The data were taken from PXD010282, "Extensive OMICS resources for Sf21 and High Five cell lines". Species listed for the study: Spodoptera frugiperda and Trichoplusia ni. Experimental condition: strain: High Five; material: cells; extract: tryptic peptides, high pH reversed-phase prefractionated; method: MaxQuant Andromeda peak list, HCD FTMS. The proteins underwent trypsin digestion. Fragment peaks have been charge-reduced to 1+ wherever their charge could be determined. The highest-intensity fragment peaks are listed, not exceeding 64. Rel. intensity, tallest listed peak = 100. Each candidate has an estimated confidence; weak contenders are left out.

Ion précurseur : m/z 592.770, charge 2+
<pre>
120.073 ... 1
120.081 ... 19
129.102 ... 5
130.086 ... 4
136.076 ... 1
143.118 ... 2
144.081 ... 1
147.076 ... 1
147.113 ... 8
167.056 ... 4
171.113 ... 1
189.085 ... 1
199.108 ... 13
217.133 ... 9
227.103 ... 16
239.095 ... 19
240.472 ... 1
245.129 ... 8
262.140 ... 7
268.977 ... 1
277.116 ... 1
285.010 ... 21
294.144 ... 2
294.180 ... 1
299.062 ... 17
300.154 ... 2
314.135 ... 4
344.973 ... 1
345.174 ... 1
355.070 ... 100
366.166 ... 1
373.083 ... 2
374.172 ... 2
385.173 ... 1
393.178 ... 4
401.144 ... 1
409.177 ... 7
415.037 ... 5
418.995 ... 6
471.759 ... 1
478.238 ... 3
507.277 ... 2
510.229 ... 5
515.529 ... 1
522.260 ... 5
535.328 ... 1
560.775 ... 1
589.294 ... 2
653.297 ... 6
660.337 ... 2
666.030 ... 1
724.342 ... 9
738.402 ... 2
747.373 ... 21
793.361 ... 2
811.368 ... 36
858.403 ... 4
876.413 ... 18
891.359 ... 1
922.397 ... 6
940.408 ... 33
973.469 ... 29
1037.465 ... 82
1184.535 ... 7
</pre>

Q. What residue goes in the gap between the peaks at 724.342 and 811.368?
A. The match is serine (S): gap 87.026, residue mass 87.032.

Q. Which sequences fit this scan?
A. FPESAMIM(+15.99)DK
P(correct): 98%

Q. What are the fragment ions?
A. 120.081 [imm F]; 129.102 [y1-H2O]; 130.086 [y1-NH3]; 147.113 [y1]; 199.108 [internal-PE-CO]; 217.133 [a2]; 227.103 [internal-PE]; 245.129 [b2]; 262.140 [y2]; 314.135 [internal-PES]; 374.172 [b3]; 385.173 [internal-PESA]; 409.177 [y3]; 510.229 [y9-H2O(2+)]; 522.260 [y4]; 560.775 [p-CH4SO(2+)]; 653.297 [y5]; 660.337 [y6-CH4SO]; 724.342 [y6]; 747.373 [y7-CH4SO]; 793.361 [y7-H2O]; 811.368 [y7]; 876.413 [y8-CH4SO]; 922.397 [y8-H2O]; 940.408 [y8]; 973.469 [y9-CH4SO]; 1037.465 [y9]; 1184.535 [p]

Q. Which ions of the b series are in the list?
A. b2 and b3.

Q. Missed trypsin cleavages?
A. No missed cleavages.

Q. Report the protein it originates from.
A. Uncharacterized protein LOC113494172 (LOC113494172, A0A7E5VJ06, Trichoplusia ni), residues 236 to 245.